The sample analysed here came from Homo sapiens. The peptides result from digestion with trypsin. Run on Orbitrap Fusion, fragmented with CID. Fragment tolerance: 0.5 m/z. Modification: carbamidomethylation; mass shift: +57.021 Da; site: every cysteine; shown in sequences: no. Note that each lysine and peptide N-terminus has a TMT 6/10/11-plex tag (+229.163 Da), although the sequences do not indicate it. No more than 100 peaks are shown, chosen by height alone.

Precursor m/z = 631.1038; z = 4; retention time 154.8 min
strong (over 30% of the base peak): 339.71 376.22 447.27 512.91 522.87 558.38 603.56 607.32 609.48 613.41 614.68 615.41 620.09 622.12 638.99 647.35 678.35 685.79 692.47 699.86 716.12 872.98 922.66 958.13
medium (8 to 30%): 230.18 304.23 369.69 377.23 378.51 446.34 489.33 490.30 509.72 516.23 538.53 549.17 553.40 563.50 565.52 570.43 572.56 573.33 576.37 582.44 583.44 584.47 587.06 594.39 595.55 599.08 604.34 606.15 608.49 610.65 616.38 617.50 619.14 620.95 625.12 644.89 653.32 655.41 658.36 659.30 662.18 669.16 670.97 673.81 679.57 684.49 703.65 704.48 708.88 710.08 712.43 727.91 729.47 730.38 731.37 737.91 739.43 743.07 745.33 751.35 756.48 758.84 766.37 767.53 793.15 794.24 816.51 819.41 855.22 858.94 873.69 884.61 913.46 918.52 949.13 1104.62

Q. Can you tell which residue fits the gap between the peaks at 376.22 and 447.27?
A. Observed 71.05, residue mass 71.04, matched to alanine (A).

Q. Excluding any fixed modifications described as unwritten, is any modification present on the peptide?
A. None.

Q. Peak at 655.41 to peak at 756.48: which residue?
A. Taking the difference yields 101.07, in agreement with threonine (T), residue mass 101.05.

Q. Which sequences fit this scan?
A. VIAAATQCALSTSQLVACAK
ID confidence: almost certain

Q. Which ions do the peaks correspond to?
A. 376.22 -> y1 | 922.66 -> b16^2+ | 607.32 -> y3 | 447.27 -> y2 | 872.98 -> b15^2+ | 958.13 -> b17^2+ | 678.35 -> y4 | 647.35 -> y10^2+ | 614.68 -> b10^2+ | 699.86 -> b12-18^2+ | 339.71 -> y4^2+ | 658.36 -> b11^2+ | 655.41 -> b5 | 819.41 -> y13^2+ | 608.49 -> y3 iso1 | 377.23 -> y1 iso1 | 816.51 -> b14^2+ | 756.48 -> b6 | 708.88 -> b12^2+

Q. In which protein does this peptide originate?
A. Talin-2 (TLN2, Q9Y4G6), residues 705 to 724.

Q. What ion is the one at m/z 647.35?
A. m/z 647.35 is assigned as y10^2+, that is, the last 10 residues (STSQLVACAK), charge 2+.

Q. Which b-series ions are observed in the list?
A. b5, b6, b10, b11, b12, b14, b15, b16 and b17.